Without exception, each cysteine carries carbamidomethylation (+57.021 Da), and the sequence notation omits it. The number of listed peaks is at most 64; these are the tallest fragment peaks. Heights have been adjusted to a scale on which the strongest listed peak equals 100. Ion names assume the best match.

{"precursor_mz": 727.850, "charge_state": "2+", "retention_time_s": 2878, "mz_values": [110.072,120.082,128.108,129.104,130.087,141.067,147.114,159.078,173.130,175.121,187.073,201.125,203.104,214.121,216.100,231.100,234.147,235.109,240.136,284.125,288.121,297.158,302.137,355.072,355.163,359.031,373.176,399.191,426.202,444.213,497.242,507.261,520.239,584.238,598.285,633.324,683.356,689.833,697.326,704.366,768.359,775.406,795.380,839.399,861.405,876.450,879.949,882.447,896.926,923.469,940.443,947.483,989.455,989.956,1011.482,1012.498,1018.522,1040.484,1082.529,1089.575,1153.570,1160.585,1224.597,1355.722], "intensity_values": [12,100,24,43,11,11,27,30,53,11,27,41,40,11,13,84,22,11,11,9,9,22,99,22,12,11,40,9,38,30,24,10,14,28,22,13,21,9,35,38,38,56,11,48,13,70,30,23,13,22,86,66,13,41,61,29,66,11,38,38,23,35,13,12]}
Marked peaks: 175.121 (y1 +R); 584.238 (y4 +MM(+15.99)M); 697.326 (y5 +I); 768.359 (y6 +A); 839.399 (y7 +A); 940.443 (y8 +T); 1011.482 (y9 +A); 1082.529 (y10 +A); 1153.570 (y11 +A); 1224.597 (y12 +A); 231.100 (b2 +TE); 302.137 (b3 +A); 373.176 (b4 +A); 444.213 (b5 +A); 520.239 (y4-CH4SO); 633.324 (y5-CH4SO); 704.366 (y6-CH4SO); 775.406 (y7-CH4SO); 876.450 (y8-CH4SO); 947.483 (y9-CH4SO); 1018.522 (y10-CH4SO); 284.125 (b3-H2O); 355.163 (b4-H2O); 426.202 (b5-H2O); 497.242 (b6-H2O); 598.285 (b7-H2O); 203.104 (a2); 214.121 (internal AAA)
Possible sequences:
1. TEAAAATAAIMM(+15.99)MR (tentative, 40%)
2. TEAAAATAAIMMM(+15.99)R (speculative, 35%)
3. TEAAAATAAIM(+15.99)MMR (speculative, 25%)
The peaks do not settle the modification site.
From protein: Serpin B6 (SERPINB6, P35237)
Location: 328-341
Species: Homo sapiens
Measured neutral mass: 1453.685 Da

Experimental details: The sample originates from Homo sapiens. Ions fragmented via HCD.